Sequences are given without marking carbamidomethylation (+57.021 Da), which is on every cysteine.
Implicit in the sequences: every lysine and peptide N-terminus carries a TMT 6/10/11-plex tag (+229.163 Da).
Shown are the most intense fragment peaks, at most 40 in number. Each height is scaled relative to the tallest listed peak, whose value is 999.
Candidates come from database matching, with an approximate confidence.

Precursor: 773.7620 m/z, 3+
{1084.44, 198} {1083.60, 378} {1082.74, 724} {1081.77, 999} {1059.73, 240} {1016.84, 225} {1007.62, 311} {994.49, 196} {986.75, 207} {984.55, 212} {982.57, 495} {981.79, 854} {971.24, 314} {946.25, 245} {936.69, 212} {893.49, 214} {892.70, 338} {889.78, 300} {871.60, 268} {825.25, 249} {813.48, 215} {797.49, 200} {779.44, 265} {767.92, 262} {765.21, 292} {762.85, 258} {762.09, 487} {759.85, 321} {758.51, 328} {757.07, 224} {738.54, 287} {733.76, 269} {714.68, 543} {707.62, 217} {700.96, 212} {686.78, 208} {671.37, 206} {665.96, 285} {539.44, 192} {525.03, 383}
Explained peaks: y(6) (779.44), y(7) (892.70), y(8)++ (525.03), y(14)++ (825.25), y(15)++ (889.78), y(16)++ (946.25), y(17)++ (981.79), b(4) (671.37), b(5) (758.51), b(6) (871.60), b(7) (984.55), b(11)++ (714.68), b(15)++ (936.69), b(16)++ (1016.84), prec-H2O+++ (767.92)
Proposed peptide: QALESILASERLPFSCLR [99%]
Elemental formula: C99[13C]4H172N27[15N]O30S; Intensity explained: 38%; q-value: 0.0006; Organism: Homo sapiens; Residues the ladder does not order: A8-E10, P13-S15, L17-R18

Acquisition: Sample source (organism): Homo sapiens. Sample conditions: fraction: 2. Digestion was done with trypsin. How were the spectra acquired? On Orbitrap Fusion Lumos, using CID. MS2 resolution: low (0.5 m/z tolerance).